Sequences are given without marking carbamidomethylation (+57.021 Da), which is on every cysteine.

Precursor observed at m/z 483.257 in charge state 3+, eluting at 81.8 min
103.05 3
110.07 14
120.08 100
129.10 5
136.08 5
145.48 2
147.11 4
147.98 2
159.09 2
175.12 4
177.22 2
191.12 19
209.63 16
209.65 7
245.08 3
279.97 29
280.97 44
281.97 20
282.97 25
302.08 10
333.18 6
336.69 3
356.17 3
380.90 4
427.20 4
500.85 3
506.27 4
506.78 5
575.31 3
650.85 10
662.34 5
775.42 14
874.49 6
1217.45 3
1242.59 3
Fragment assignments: 110.07 (imm H), 120.08 (imm F), 129.10 (y1-18), 147.11 (y1), 191.12 (a2), 333.18 (y3), 356.17 (internal-AFH), 506.27 (y9(2+)), 575.31 (y5), 650.85 (y12(2+)), 662.34 (y6), 775.42 (y7), 874.49 (y8)
Top hit: FAAFHVLSLEGEK
How sure: 50%
Other candidates: FAAFHVLSIEGEK, 50%
The I/L forms fit the peaks equally well.
Precursor neutral mass: 1446.749 Da

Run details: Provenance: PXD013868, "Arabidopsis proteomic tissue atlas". Taxon: Arabidopsis thaliana. Conditions of this sample: strain: Columbia-0; genotype: wild type. Digestion: trypsin. The spectra come from Q Exactive HF, and fragmentation was by HCD.